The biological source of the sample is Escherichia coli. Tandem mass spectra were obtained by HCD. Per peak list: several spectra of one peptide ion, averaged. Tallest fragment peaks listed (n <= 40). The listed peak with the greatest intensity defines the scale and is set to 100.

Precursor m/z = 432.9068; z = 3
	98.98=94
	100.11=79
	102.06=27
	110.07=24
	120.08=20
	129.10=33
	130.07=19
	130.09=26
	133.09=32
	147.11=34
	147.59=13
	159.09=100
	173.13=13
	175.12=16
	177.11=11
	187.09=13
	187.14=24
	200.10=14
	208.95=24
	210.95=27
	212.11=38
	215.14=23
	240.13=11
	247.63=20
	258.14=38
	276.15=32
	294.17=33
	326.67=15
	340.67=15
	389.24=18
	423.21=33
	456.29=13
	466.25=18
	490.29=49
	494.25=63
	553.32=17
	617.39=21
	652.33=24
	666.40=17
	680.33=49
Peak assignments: 147.11 y1 +K; 276.15 y2 +E; 389.24 y3 +L; 490.29 y4 +T; 617.39 y5 +I(+14.02); 294.17 b2 +RH; 147.59 b2++; 423.21 b3 +E; 212.11 b3++; 494.25 b4 +A; 247.63 b4++; 680.33 b5 +W; 340.67 b5++; 129.10 y1-H2O; 130.09 y1-NH3; 258.14 y2-H2O; 466.25 a4; 652.33 a5; 187.14 internal TL-CO; 215.14 internal TL; 102.06 imm. E; 110.07 imm. H; 159.09 imm. W
Candidate: RHEAWI(+14.02)TLEK
Confidence: very strong
Close rivals: none
PTMs: methylation on I6
Elemental formula: C59H93N17O16
Calculated mass: 1295.6986 Da
Explained intensity: 63%
Cleavages seen: 8 of 9
Protein: Small ribosomal subunit protein bS1 (rpsA, P0AG67)
Protein positions: 91-100
Taxon: Escherichia coli
Residues the ladder does not order: R1-H2